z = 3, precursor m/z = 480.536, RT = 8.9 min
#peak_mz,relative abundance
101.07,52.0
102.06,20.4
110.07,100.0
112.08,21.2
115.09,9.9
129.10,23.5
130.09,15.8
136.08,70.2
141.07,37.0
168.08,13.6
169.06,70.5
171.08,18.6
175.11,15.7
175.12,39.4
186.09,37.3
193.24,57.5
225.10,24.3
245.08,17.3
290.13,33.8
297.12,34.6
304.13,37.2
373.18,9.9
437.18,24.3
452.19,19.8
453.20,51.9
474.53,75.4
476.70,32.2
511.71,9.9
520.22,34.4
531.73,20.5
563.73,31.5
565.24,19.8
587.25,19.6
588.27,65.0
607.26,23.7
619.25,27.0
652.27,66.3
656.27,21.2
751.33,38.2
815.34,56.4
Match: QGQSSHYSQM(+15.99)DR (prob. 0.99)
Molecular formula: C56H86N20O23S
Monoisotopic mass: 1438.5895 Da
Bonds covered: 10 of 11
From protein: Repetin (RPTN, Q6XPR3)
Species: Homo sapiens
Neutral mass: 1438.586 Da
Residues whose order the peaks leave open: M10-D11
Assignments: 101.07 = a1; 110.07 = imm. H; 136.08 = imm. Y; 168.08 = b2-H2O; 169.06 = b2-NH3; 175.12 = y1; 186.09 = b2; 225.10 = SH internal; 297.12 = b3-NH3; 304.13 = b6-H2O(2+); 373.18 = y3-CH4SO; 437.18 = y3; 474.53 = p-H2O(3+); 476.70 = y7(2+); 511.71 = y8-NH3(2+); 520.22 = y8(2+); 531.73 = y9-CH4SO(2+); 563.73 = y9(2+); 565.24 = y4; 588.27 = y5-CH4SO; 607.26 = b6-H2O; 619.25 = y10-NH3(2+); 652.27 = y5; 656.27 = y11(2+); 751.33 = y6-CH4SO; 815.34 = y6

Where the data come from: Source organism: Homo sapiens. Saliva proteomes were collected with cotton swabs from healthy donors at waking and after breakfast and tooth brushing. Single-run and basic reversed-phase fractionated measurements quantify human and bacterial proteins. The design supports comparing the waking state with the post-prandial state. Conditions of this sample: material: saliva; clinical group: healthy; fraction: 8. The proteins were cleaved with trypsin. MS/MS fragmentation: HCD.